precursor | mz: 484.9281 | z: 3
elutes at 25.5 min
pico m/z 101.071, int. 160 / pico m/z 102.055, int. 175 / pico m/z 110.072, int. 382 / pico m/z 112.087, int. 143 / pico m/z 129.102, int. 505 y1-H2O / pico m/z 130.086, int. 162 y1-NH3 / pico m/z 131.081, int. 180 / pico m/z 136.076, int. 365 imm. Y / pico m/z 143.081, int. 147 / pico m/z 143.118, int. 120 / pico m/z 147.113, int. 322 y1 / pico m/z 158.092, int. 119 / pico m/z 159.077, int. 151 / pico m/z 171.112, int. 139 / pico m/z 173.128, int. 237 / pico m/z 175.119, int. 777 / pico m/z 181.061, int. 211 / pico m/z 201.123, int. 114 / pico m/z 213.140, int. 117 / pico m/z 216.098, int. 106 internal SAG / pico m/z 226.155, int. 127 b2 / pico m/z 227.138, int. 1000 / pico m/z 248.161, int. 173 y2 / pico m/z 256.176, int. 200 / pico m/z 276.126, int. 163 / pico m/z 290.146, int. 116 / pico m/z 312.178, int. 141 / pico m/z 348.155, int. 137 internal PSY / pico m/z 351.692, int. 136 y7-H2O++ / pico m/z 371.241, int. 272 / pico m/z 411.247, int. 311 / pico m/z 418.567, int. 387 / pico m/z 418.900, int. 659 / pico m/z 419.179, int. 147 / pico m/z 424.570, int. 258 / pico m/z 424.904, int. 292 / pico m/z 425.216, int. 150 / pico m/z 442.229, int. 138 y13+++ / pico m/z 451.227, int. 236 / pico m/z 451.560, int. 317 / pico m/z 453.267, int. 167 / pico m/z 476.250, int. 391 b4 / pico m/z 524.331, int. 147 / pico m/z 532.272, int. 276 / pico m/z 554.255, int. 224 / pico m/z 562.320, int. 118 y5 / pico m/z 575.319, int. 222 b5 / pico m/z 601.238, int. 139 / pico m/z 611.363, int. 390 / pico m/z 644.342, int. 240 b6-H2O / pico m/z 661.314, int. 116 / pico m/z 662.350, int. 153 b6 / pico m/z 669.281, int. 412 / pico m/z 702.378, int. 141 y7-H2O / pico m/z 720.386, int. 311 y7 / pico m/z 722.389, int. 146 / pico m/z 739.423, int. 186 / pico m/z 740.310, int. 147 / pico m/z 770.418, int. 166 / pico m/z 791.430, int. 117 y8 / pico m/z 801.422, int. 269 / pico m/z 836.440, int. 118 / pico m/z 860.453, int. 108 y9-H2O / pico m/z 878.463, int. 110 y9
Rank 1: KPSYVSAGTNTVTK, near certain
PTMs: none | Chemical formula: C63H105N17O22 | Taxon: Drosophila melanogaster | Measured neutral mass: 1451.762 Da | Residues the ladder does not order: S3-Y4, G8-T9, N10-V12

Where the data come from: Species sampled: Drosophila melanogaster. The protein sample was treated with trypsin for digestion. MS/MS on Q Exactive, fragmentation by HCD.